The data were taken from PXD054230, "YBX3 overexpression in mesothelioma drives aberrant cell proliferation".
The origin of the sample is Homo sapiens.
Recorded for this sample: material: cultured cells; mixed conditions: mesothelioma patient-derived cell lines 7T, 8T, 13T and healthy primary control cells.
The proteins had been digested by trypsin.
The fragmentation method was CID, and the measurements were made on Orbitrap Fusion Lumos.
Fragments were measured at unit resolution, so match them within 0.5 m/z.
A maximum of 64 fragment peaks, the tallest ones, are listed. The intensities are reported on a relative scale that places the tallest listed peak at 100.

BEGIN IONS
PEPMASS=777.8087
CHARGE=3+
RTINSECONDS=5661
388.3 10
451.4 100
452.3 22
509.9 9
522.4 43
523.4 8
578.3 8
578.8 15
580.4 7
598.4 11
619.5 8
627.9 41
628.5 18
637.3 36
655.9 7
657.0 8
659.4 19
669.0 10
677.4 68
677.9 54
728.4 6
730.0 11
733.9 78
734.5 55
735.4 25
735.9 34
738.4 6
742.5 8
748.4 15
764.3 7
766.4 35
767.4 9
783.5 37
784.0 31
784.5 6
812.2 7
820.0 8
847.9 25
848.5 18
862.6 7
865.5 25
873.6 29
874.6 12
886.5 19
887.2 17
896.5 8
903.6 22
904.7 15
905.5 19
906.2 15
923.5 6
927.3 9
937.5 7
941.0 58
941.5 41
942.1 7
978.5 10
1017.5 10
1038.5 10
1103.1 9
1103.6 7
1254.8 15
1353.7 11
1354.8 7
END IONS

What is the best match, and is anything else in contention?
[TMTpro]-QLLLTPNAVVIVEDAK[TMTpro] (confidence 0.99)

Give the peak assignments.
451.4 is y1, 452.3 is y1 isotope, 522.4 is y2, 523.4 is y2 isotope, 578.8 is b8++, 627.9 is b9++, 637.3 is y3, 659.4 is b3, 677.4 is b10++, 730.0 is y11++, 733.9 is b11++, 748.4 is y4-H2O, 766.4 is y4, 767.4 is y4 isotope, 783.5 is b12++, 847.9 is b13++, 865.5 is y5, 873.6 is b5, 874.6 is b5 isotope, 896.5 is b14-H2O++, 905.5 is b14++, 941.0 is b15++, 978.5 is y6, 1254.8 is b9